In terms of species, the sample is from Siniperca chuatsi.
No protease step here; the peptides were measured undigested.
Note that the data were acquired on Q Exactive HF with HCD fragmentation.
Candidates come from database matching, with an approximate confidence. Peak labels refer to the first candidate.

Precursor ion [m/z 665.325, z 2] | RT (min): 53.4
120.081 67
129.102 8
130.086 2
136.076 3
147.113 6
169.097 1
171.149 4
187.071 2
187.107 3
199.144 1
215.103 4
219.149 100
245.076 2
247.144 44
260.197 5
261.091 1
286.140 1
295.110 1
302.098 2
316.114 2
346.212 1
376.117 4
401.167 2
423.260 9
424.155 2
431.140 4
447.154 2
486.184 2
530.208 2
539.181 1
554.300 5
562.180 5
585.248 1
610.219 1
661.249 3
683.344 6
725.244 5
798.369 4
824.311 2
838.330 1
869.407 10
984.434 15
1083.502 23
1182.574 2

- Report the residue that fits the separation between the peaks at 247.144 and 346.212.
  Delta = 99.068; match: valine (V) (residue mass 99.068).

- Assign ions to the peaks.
  a2 219.149; imm F 120.081; b2 247.144; y9 1083.502; y8 984.434; y7 869.407; y3 423.260; y1-H2O 129.102; y1 147.113; y5 683.344; y4 554.300; y2 260.197; int(VD) 215.103; int(DADE) 431.140; y6 798.369; int(DEM) 376.117; int(VV-CO) 171.149; int(VD-CO) 187.107; imm Y 136.076; int(DE) 245.076; int(ADE) 316.114; int(ADEM) 447.154; int(DAD) 302.098; y1-NH3 130.086; y10 1182.574; int(DA) 187.071; int(EMY) 424.155; int(VDAD) 401.167; int(DEMY) 539.181; int(VV) 199.144; int(MY) 295.110; b3 346.212; int(EM) 261.091; int(VDA) 286.140

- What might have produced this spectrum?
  {"FVVDADEMYLK": "very high"}

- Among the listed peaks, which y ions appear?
  y1, y2, y3, y4, y5, y6, y7, y8, y9 and y10.